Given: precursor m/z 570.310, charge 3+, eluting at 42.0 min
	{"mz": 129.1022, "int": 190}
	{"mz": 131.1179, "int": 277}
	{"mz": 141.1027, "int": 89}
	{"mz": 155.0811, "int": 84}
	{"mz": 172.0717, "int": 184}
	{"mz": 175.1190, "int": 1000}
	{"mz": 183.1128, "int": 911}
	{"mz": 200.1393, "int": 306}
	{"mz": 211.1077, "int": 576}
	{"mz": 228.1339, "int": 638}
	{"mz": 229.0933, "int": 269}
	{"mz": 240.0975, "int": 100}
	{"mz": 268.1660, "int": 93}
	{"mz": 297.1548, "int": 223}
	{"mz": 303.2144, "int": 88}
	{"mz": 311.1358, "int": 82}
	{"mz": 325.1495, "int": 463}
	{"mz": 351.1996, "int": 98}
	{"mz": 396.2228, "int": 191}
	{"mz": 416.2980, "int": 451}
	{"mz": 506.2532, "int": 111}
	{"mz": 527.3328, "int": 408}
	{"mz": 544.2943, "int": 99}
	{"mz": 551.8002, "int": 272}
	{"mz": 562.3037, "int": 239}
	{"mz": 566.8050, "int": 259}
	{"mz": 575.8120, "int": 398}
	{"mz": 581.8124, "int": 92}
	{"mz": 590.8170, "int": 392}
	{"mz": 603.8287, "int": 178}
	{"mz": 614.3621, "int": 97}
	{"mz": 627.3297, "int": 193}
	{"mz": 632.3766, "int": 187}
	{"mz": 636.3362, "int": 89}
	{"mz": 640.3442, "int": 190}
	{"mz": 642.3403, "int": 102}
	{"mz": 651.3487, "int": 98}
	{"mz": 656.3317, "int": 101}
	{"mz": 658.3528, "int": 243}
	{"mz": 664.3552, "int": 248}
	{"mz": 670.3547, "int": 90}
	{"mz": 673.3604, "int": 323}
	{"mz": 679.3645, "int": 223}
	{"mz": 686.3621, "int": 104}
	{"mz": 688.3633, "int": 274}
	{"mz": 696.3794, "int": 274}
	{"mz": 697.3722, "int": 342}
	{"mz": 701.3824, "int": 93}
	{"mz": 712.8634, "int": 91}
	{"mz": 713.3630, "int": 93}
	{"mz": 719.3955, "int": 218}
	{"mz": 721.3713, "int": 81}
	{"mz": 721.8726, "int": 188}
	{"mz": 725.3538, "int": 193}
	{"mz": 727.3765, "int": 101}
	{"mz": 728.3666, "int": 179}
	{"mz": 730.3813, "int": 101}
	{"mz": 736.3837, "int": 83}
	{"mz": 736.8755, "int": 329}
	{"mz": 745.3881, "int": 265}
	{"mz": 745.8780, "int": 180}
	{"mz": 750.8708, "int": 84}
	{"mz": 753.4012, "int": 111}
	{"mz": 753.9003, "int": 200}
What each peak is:
y1 175.1190
b2 228.1339
b2-NH3 211.1077
b4-NH3 325.1495
y3 416.2980
y10-NH3++ 575.8120
a2 200.1393
int(NGG) 229.0933
y6-H2O 725.3538
y5 656.3317
y2 303.2144
Top hit: LNGGVTPLTLSSELKR + an aluminium ion in place of three protons (+23.958 Da) (site open) (35%)
Measured neutral mass: 1707.908 Da

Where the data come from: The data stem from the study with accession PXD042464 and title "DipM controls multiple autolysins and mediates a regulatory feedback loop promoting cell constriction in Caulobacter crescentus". Sample: Caulobacter vibrioides. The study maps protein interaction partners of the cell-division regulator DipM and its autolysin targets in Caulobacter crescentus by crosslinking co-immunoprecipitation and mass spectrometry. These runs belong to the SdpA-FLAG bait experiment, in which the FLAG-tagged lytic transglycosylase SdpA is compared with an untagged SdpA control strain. Sample details: strain: NA1000 derivative; material: cells; extract: anti-FLAG co-immunoprecipitation after formaldehyde crosslinking. Digestion of the proteins employed trypsin. The measurements used Q Exactive Plus as the mass spectrometer and HCD for fragmentation.